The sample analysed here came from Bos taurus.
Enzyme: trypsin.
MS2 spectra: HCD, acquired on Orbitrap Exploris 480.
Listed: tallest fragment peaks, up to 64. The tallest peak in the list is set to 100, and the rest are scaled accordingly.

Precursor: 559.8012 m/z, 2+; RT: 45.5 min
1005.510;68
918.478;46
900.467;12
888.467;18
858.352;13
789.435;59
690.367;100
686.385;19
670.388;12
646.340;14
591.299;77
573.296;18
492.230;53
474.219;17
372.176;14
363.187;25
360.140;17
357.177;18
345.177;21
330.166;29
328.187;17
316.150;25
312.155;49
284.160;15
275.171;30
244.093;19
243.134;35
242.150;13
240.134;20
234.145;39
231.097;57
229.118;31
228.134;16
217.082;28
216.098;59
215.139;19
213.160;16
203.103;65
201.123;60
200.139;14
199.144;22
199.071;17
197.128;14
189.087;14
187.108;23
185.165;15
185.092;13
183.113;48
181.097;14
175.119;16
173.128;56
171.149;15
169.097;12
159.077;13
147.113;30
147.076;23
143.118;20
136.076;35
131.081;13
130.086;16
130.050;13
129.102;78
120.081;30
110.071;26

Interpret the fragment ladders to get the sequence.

The 2+ precursor ion, m/z 559.8012, has neutral mass 1117.588 Da.

y ladder, read from the C-terminal end, beginning with water plus a proton (19.018):
y1 147.113: +128.095 = K
y2 234.145: +87.032 = S
y3 363.187: +129.042 = E
y4 492.230: +129.043 = E
y5 591.299: +99.069 = V
y6 690.367: +99.068 = V
y7 789.435: +99.068 = V
y8 918.478: +129.043 = E
y9 1005.510: +87.032 = S
Taking the last y ion from MH+ leaves 113.09 = L/I

b ladder, starting at 1.007 for a proton, read from the N-terminus:
b2 201.123: +200.116 = a mass that would fit L/I + S, or T + V
b3 330.166: +129.043 = E

The spectrum is assigned to LSEVVVEESK, calculated mass 1117.587 Da. The steps do not tell L from I, so the letters chosen there are not shown by the ladders.

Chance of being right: 0.99
Annotated peaks: y1-H2O = 129.102, y1-NH3 = 130.086, y1 = 147.113, int VV-CO = 171.149, a2 = 173.128, b2-H2O = 183.113, int SE-CO = 189.087, int SE-H2O = 199.071, int VV = 199.144, b2 = 201.123, int SE = 217.082, int EV = 229.118, y2 = 234.145, b3-H2O = 312.155, int SEV = 316.150, int EVV = 328.187, b3 = 330.166, y3-H2O = 345.177, y3 = 363.187, y4-H2O = 474.219, y4 = 492.230, y5 = 591.299, y6 = 690.367, y7 = 789.435, y8-H2O = 900.467, y8 = 918.478, y9 = 1005.510